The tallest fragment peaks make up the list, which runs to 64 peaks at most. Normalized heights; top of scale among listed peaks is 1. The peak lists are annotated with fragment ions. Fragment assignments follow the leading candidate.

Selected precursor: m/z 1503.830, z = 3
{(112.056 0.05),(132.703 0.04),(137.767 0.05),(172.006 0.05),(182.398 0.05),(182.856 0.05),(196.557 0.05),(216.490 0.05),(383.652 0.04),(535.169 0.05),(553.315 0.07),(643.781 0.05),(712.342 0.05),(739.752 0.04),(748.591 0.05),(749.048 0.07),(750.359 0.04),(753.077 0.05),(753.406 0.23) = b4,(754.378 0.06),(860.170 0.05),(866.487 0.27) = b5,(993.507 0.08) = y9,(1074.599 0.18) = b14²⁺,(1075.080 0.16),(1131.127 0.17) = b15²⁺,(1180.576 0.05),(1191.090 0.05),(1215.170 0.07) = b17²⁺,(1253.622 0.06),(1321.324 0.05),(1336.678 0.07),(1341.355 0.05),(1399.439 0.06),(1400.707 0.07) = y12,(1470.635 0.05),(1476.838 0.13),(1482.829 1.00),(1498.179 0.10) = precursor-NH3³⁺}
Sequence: (itraq8)-TFAEIP(ox)NGFAAFK(itraq8)EIPAGGLVQLLFFIGVLESSVM(ox)R
Posterior probability: 35%
Other candidates: something unlisted 65%

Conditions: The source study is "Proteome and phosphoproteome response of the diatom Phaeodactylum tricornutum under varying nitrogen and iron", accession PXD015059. Sample from Phaeodactylum tricornutum. Sample conditions: material: cells. The proteins were cleaved with trypsin. The spectra were recorded on LTQ Orbitrap Velos.